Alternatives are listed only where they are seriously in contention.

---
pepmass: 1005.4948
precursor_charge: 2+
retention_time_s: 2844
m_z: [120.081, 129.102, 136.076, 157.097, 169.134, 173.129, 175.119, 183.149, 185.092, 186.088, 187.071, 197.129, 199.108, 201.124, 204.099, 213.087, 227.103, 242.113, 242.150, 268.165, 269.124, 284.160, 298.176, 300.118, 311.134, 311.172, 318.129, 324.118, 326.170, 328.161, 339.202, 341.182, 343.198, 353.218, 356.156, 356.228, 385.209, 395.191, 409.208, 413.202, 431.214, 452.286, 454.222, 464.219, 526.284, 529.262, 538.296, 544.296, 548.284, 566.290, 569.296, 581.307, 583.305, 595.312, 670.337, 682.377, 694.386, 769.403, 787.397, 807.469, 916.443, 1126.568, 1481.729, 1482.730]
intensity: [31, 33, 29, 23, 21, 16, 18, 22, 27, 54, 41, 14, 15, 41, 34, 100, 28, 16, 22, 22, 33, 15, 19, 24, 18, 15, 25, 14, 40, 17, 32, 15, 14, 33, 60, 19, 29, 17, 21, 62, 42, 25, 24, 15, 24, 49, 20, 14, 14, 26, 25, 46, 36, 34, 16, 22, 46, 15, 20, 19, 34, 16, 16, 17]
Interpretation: SPGNPLPDKELGFEPDIQG - strong
Theoretical neutral mass: 2008.9742 Da; Precursor error: +0.4 ppm; Bonds covered: 6 of 18; Protein: Barttin (Bsnd, Q8VIM4); Organism: Mus musculus; Cleavage: one end was not made by the enzyme; Order not shown by the fragments: S1-P2, P5-L6, P7-E14, P15-I17, Q18-G19
Peaks accounted for: imm F 120.081, a(2) 157.097, b(2) 185.092, y(2)-H2O 186.088, y(2)-NH3 187.071, y(2) 204.099, b(3) 242.113, a(4) 328.161, b(4) 356.156, y(5) 529.262, a(6) 538.296, b(6)-H2O 548.284, b(6) 566.290, b(14) 1481.729, b(14) isotope 1482.730

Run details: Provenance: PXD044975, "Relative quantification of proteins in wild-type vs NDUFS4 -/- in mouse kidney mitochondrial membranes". The material is from Mus musculus. Recorded for this sample: material: kidney mitochondrial membranes; genotype: Ndufs4 knockout (-/-); health: Leigh syndrome model; time: age 4-5 weeks. The peptides result from digestion with trypsin. MS2 spectra: HCD, acquired on Q Exactive HF.